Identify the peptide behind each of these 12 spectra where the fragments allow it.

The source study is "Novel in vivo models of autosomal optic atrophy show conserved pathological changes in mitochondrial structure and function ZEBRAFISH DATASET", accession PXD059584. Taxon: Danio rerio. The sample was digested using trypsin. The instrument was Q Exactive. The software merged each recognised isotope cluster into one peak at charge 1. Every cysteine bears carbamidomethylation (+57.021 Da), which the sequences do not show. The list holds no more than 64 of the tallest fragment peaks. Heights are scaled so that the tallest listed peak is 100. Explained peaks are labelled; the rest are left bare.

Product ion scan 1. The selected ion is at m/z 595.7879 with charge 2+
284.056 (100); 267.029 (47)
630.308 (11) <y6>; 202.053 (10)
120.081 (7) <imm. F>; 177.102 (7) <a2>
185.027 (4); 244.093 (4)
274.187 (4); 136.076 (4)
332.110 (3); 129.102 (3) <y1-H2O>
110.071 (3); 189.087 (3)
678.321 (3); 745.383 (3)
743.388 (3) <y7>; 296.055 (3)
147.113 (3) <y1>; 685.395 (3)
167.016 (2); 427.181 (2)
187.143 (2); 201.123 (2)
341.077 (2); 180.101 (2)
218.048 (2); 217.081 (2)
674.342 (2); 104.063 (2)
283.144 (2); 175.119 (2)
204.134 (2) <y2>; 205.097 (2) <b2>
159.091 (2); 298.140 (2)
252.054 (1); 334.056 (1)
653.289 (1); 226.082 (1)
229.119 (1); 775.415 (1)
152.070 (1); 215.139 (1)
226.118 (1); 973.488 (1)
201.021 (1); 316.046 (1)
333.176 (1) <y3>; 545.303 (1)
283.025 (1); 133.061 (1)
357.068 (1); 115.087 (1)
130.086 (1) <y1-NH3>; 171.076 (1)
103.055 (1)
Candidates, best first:
#1 GFNELPAEEGK, favoured
Measured neutral mass: 1189.561 Da

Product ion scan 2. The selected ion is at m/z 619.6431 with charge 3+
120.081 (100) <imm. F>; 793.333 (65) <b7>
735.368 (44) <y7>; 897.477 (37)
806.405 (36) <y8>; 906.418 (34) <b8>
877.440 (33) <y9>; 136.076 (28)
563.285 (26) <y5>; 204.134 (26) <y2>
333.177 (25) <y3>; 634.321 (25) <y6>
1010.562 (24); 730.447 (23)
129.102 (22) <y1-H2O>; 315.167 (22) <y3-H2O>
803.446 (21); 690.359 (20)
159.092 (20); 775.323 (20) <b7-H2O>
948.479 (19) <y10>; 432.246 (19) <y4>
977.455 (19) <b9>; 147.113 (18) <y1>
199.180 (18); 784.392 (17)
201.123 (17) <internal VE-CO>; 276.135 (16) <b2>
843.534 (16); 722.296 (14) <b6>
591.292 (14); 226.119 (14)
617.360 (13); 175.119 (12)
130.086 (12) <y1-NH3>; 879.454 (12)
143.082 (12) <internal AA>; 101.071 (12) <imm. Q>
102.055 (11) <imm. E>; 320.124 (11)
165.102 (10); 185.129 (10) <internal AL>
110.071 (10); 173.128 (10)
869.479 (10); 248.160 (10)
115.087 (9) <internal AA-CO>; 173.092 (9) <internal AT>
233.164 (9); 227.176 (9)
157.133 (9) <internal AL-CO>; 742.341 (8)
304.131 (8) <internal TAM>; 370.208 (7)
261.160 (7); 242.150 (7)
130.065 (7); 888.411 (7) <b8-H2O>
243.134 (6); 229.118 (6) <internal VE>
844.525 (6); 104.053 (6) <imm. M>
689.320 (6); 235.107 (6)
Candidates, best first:
#1 FQDTTEALAAATAMVEGK via the M+3 peak, probable
Modifications: none | Theoretical neutral mass: 1852.8877 Da | Intensity explained: 62% | Bond coverage: 13 of 17 | Protein: Nucleolar protein 58 (nop58, Q6P6X6) | Position in protein: 50-67 | Measured neutral mass: 1855.907 Da (M+3 peak) | Residues whose order the peaks leave open: F1-Q2, D3-E6

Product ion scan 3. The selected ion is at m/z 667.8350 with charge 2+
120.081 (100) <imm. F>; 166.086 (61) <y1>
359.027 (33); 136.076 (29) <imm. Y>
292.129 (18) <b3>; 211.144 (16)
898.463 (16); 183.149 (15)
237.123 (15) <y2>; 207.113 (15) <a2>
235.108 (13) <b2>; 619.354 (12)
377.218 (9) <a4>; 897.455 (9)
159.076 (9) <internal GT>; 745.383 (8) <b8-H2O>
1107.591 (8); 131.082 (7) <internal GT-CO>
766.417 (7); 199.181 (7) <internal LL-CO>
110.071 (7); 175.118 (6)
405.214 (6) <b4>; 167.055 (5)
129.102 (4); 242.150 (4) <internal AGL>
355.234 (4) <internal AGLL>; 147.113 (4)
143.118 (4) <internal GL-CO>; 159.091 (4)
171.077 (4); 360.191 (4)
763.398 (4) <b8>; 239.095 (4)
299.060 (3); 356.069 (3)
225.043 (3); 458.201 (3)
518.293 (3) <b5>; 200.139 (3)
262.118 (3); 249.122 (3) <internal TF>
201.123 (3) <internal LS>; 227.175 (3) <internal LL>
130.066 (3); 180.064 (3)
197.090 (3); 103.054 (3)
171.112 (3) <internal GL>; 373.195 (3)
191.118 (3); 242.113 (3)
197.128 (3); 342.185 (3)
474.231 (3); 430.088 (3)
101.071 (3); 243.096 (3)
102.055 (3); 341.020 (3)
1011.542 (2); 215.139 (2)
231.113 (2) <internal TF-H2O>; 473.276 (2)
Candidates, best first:
#1 YAGLLSGTFTSAF, secure
Modifications: none | Theoretical neutral mass: 1333.6554 Da | Intensity explained: 60% | Bond coverage: 7 of 12 | Protein: Apolipoprotein Bb, tandem duplicate 1 isoform X1 (apobb.1, A0A8M2B7H0) | Position in protein: 2835-2847 | Measured neutral mass: 1333.655 Da | Residues whose order the peaks leave open: Y1-A2, S6-T8, F9-S11

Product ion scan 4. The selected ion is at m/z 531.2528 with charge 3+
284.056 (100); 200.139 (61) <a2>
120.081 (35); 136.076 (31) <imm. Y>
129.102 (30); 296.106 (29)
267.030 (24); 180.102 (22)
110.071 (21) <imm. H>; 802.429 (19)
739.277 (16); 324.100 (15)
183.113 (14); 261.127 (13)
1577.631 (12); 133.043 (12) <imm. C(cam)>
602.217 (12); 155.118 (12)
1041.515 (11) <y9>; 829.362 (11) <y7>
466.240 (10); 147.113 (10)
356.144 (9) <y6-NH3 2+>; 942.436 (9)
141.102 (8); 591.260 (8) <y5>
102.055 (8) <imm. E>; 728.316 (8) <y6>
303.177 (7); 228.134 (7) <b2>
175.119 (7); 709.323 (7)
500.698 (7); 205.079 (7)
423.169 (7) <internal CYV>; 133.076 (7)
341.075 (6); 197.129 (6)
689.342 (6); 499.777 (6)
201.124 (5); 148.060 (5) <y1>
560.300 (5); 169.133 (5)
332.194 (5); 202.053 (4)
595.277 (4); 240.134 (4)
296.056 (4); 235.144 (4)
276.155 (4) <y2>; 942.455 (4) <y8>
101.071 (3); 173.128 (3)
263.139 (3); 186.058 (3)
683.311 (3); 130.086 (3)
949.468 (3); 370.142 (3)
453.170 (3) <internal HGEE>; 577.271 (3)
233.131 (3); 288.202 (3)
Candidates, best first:
#1 NICYVITHGEEKE, probable
Modifications: only the fixed ones | Theoretical neutral mass: 1590.7348 Da | Intensity explained: 28% | Bond coverage: 8 of 12 | Measured neutral mass: 1590.737 Da | Residues whose order the peaks leave open: N1-I2, C3-Y4, G9-E11

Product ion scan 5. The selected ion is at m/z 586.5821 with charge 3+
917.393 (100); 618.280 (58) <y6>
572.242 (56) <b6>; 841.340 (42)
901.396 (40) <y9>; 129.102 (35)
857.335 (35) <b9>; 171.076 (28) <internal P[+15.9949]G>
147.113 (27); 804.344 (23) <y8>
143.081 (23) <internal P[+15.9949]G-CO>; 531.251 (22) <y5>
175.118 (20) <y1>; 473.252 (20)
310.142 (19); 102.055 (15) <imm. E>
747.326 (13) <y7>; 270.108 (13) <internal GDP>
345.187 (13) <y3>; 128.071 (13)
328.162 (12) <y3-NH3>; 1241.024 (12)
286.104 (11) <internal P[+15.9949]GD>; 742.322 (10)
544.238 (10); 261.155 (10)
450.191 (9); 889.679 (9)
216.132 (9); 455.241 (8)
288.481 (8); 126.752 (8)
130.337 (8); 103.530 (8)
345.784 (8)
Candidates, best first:
#1 DGRDGAP[+15.9949]GDPGESGEP[+15.9949]GR, uncertain
#2 DGRDGAPGDP[+15.9949]GESGEP[+15.9949]GR, outside chance
Positional isomers that this scan does not fully resolve.
Measured neutral mass: 1756.724 Da

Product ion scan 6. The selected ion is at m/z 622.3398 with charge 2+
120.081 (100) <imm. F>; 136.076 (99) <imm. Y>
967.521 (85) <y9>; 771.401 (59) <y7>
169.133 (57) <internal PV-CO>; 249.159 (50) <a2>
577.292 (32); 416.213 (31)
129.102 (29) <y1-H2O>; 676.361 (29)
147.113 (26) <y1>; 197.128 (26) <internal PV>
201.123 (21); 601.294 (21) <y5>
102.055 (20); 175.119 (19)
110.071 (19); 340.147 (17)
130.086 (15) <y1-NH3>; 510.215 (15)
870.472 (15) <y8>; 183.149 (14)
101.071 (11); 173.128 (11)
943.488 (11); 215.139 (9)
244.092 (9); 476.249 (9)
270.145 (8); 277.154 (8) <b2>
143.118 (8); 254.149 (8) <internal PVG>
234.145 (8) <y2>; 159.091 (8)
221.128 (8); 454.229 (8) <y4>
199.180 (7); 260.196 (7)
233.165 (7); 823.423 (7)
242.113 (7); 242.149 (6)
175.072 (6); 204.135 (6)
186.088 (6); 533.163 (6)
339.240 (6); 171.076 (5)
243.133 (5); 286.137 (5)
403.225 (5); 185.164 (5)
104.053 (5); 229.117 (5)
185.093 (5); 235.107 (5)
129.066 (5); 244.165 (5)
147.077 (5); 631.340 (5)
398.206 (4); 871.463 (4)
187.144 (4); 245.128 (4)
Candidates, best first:
#1 YLPVGLFGYSK, secure
Modifications: none | Theoretical neutral mass: 1242.6649 Da | Intensity explained: 57% | Bond coverage: 7 of 10 | Protein: Phosphofurin acidic cluster sorting protein 1 isoform X1 (pacs1, A0AC58G302) | Position in protein: 886-896 | Measured neutral mass: 1242.665 Da | Residues whose order the peaks leave open: Y1-L2, G5-L6, G8-Y9

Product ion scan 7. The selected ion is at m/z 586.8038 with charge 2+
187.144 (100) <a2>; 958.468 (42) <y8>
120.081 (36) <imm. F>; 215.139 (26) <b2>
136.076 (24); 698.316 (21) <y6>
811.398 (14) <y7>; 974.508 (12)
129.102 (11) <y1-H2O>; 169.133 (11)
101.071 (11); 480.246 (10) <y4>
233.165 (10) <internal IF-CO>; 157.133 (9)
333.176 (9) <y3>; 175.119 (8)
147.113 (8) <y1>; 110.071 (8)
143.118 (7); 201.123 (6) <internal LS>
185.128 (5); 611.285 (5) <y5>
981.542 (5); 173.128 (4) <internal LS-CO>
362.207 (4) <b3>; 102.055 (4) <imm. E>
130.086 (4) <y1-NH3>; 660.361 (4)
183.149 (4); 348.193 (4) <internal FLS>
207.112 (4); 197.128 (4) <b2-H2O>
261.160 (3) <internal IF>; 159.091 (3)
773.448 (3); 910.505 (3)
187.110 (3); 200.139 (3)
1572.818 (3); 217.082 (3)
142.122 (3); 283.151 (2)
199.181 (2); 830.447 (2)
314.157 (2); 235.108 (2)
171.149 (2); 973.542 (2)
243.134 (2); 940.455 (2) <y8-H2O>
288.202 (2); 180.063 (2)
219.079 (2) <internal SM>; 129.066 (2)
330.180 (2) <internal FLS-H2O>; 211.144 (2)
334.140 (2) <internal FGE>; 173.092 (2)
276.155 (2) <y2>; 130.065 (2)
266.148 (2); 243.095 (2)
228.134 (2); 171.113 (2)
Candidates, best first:
#1 TIFLSMFGEK, secure
Modifications: none | Theoretical neutral mass: 1171.5947 Da | Intensity explained: 67% | Bond coverage: 8 of 9 | Protein: Myosin regulatory light chain 10 (myl10, Q567X8) | Position in protein: 79-88 | Measured neutral mass: 1171.593 Da | Residues whose order the peaks leave open: T1-I2

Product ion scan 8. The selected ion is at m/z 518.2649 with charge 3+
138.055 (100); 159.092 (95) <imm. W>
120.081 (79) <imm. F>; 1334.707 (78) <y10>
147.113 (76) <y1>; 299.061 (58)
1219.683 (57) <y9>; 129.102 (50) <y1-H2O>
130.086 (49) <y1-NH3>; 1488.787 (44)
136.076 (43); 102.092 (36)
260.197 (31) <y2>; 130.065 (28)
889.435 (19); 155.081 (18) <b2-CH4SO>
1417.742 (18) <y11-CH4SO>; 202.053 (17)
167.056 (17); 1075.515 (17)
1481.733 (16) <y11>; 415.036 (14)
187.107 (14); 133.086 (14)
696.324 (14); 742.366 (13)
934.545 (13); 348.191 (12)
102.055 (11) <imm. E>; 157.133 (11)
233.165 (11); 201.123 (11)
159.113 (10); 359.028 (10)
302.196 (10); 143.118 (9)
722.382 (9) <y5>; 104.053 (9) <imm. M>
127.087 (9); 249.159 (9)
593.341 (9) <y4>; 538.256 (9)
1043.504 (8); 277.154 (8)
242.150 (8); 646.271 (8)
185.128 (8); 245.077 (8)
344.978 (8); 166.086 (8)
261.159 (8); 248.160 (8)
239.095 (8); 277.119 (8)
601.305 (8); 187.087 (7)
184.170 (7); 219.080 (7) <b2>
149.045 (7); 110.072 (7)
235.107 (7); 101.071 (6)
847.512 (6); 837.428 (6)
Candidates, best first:
#1 AM[+15.9949]DLRIDEFWLK, secure
Modifications: oxidation on M2 | Theoretical neutral mass: 1551.7756 Da | Intensity explained: 46% | Bond coverage: 7 of 11 | Protein: Voltage-dependent calcium channel subunit alpha-2/delta-1a isoform X1 (cacna2d1a, A0A8M3ARM5) | Position in protein: 784-795 | Measured neutral mass: 1551.773 Da | Residues whose order the peaks leave open: L4-D7, F9-W10

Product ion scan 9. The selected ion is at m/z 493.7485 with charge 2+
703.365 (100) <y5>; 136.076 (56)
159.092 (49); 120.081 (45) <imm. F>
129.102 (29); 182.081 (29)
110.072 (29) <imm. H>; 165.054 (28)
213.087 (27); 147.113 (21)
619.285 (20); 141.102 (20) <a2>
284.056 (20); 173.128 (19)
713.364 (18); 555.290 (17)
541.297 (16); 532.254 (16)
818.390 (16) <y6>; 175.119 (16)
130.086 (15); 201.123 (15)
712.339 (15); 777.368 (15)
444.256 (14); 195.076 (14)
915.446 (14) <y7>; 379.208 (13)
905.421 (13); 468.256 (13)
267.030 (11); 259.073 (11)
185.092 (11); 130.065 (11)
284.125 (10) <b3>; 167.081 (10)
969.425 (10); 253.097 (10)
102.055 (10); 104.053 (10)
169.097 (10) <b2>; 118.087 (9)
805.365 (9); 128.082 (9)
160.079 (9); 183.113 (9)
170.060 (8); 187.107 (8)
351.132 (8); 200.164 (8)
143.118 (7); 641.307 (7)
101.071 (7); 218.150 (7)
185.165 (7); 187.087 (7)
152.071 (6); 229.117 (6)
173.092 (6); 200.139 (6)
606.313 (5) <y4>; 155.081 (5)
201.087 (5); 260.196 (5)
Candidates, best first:
#1 APDPFRHF, probable
Modifications: none | Theoretical neutral mass: 985.4770 Da | Intensity explained: 25% | Bond coverage: 4 of 7 | Protein: Chihuahua (col1a1a, Q6U1J5) | Position in protein: 1192-1199 | Measured neutral mass: 985.482 Da | Residues whose order the peaks leave open: F5-F8

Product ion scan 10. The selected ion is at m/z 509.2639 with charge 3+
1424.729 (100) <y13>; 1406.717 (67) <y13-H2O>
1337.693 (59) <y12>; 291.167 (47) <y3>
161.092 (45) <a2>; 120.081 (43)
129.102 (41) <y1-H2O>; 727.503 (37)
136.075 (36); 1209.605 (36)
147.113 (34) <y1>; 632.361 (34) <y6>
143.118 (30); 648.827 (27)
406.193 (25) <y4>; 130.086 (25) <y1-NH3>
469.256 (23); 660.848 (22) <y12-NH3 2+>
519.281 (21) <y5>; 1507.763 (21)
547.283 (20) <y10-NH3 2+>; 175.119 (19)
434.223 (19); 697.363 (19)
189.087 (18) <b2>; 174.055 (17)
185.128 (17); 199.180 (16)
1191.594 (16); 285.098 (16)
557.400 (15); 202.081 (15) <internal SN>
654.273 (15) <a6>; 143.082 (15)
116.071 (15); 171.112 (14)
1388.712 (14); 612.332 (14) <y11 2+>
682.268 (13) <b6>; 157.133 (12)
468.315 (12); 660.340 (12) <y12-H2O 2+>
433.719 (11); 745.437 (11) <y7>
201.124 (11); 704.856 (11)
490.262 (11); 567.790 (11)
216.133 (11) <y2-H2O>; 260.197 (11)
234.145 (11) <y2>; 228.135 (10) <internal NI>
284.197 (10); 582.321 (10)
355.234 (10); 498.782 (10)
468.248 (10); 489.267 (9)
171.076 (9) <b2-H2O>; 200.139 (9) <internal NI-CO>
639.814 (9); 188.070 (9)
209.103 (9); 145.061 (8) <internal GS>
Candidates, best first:
#1 TSNIDLVLLIDGSK with a calcium ion in place of two protons (+37.947 Da); the site is not settled, probable
Protein: Matrilin-4 isoform X1 (matn4, A0AC58JRA4) | Position in protein: 708-721 | Measured neutral mass: 1524.770 Da

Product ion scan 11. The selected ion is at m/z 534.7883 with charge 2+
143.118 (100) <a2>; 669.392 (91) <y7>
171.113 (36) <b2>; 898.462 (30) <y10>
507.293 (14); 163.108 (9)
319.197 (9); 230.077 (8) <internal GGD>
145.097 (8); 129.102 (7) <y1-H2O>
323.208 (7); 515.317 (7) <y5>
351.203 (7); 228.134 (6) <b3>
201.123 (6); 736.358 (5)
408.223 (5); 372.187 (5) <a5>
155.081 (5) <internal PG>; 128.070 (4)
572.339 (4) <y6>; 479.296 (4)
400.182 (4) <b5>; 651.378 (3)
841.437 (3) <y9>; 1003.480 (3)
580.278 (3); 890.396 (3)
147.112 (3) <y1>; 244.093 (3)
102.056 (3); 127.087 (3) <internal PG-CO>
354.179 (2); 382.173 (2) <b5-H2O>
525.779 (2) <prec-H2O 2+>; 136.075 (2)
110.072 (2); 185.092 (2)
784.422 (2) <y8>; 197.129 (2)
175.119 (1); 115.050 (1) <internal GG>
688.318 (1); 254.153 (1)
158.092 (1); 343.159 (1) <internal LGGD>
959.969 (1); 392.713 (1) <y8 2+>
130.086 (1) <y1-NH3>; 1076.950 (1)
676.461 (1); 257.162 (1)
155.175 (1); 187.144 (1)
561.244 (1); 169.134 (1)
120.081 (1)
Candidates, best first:
#1 GLGGDPGP[+15.9949]VGVK, outside chance
Measured neutral mass: 1067.562 Da

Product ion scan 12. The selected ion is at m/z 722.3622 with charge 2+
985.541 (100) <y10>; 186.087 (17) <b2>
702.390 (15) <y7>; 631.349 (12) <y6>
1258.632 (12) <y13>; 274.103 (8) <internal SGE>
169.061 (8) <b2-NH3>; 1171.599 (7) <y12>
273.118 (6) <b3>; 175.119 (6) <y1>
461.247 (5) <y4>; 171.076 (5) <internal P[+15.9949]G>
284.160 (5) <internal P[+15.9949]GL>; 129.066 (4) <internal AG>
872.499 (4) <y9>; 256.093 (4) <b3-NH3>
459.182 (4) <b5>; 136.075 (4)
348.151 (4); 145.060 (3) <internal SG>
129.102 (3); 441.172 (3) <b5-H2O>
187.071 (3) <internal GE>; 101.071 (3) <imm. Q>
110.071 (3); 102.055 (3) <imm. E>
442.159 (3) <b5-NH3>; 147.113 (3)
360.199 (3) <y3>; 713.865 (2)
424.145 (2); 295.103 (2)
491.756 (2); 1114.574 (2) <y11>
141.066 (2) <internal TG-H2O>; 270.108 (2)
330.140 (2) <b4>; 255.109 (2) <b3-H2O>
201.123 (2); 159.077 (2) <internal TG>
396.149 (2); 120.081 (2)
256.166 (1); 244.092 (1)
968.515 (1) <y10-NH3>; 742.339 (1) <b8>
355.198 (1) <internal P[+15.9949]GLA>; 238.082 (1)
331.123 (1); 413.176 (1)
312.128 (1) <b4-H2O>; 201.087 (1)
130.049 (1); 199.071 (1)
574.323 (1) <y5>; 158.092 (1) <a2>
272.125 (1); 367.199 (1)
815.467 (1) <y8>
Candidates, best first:
#1 GQSGEP[+15.9949]GLAGLTGQR, probable
Modifications: oxidation on P6 | Theoretical neutral mass: 1442.7114 Da | Intensity explained: 86% | Bond coverage: 12 of 14 | Protein: Collagen, type V, alpha 3b isoform X1 (col5a3b, A0A8M6Z682) | Position in protein: 551-565 | Measured neutral mass: 1442.710 Da | Residues whose order the peaks leave open: G1-Q2, G13-Q14